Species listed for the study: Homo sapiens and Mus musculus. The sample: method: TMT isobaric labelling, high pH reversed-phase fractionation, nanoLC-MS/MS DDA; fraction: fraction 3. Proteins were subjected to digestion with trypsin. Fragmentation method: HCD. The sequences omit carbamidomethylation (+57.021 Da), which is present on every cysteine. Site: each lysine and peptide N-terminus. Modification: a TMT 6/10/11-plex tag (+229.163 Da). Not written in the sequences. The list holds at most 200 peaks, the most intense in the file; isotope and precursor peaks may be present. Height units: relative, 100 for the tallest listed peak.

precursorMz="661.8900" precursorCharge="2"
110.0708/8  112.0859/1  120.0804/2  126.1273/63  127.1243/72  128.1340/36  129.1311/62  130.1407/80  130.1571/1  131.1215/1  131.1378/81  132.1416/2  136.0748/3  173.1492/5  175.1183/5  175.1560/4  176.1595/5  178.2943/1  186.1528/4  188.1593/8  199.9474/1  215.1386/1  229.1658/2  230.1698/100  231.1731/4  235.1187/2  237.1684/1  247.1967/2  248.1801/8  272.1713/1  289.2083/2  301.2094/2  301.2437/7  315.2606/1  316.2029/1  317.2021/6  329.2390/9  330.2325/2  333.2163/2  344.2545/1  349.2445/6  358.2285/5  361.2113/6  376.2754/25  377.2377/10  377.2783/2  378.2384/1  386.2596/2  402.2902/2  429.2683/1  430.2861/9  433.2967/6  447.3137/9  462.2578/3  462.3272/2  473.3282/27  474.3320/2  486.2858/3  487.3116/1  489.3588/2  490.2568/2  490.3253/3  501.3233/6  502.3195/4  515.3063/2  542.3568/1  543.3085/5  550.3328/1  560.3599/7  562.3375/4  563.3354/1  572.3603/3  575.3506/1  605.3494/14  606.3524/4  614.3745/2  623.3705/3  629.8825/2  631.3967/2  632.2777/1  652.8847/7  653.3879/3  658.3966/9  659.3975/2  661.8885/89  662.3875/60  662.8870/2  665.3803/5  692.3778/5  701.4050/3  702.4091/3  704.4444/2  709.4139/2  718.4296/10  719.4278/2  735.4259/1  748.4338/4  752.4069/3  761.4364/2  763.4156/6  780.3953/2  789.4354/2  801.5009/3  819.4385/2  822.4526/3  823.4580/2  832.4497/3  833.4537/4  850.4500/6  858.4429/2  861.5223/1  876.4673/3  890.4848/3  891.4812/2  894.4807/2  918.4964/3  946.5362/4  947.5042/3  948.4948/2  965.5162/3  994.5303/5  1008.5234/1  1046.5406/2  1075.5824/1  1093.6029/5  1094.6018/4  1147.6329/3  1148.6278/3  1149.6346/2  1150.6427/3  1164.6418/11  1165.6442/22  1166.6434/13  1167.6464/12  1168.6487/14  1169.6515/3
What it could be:
#1 FLDSASPK 99%
Modified residues: only the fixed ones
Molecular formula: C55[13C]8H101N11[15N]2O17
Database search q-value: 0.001
Protein's organism: Mus musculus
Measured neutral mass: 1321.765 Da
Termini: one end was not made by the enzyme
Interpreted peaks: 120.0804: Imm-F, 126.1273: tag reporter, 127.1243: tag reporter, 128.1340: tag reporter, 129.1311: tag reporter, 130.1407: tag reporter, 131.1378: tag reporter, 132.1416: tag reporter 13C, 230.1698: intact tag, 231.1731: intact tag 13C, 316.2029: y4²⁺, 349.2445: a1, 376.2754: y1, 377.2377: b1, 377.2783: y1 13C, 378.2384: b1 13C, 462.3272: a2, 473.3282: y2, 474.3320: y2 13C, 490.3253: b2, 560.3599: y3, 605.3494: b3, 606.3524: b3 13C, 614.3745: y4-NH3, 631.3967: y4, 652.8847: precursor-H2O²⁺, 653.3879: precursor-H2O²⁺ 13C, 661.8885: precursor²⁺, 662.3875: precursor²⁺ 13C, 662.8870: precursor²⁺ 13C2, 692.3778: b4, 701.4050: y5-NH3, 702.4091: y5-NH3 13C, 718.4296: y5, 719.4278: y5 13C, 735.4259: a5, 763.4156: b5, 822.4526: a6, 823.4580: a6 13C, 833.4537: y6, 850.4500: b6, 946.5362: y7, 947.5042: b7